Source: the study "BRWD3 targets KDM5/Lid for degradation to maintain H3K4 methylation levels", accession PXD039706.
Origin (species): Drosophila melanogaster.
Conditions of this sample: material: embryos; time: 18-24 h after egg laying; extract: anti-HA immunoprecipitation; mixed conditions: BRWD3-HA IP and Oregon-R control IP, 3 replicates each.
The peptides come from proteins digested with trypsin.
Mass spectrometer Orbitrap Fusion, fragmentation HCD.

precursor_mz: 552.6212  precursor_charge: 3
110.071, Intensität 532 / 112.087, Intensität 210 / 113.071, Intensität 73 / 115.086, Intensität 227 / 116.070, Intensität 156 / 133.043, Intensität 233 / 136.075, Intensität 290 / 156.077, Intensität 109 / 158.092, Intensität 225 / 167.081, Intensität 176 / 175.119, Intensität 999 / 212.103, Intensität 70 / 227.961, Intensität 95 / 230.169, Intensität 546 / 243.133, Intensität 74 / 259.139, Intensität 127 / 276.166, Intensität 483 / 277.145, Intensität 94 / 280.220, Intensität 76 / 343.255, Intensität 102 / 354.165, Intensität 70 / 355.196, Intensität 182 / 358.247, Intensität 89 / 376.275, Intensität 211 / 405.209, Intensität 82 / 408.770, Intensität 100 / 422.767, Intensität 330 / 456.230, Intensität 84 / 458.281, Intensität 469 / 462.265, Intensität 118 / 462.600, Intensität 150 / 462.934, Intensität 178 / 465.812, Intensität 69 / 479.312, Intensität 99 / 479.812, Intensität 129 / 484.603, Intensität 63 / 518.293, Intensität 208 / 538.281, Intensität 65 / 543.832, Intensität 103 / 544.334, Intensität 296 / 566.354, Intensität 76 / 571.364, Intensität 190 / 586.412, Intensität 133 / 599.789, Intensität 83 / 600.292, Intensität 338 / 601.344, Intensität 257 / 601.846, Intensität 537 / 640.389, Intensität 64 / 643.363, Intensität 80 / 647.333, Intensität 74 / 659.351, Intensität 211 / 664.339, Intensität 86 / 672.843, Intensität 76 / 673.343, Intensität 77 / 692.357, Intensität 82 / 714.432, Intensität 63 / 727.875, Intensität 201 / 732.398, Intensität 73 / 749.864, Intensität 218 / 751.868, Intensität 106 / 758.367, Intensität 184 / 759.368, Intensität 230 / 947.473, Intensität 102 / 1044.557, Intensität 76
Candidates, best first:
1. [TMT6plex]-LDLC[Carbamidomethyl]TDRPGSHR [high]
Modifications: a TMT 6/10/11-plex tag on the N-terminus and carbamidomethylation on C4
Formula: C65[13C]4H115N22[15N]O22S
Calculated monoisotopic mass: 1654.8412 Da
Explained intensity: 37%
Cleavages seen: 8 of 11
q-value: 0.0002
Neutral mass: 1654.842 Da
Residues whose order the peaks leave open: C4-D6, G9-S10
Peak labels:
110.07  imm(H)
112.09  imm(R-17)
133.04  imm(C(cam))
158.09  y1-17
175.12  y1
230.17  intact tag
277.15  y5^2
343.26  b1
355.20  y6^2
456.23  y4
458.28  b2
571.36  b3
599.79  y10^2
672.84  b10^2
673.34  b10^2 iso1
692.36  y6-17
947.47  b6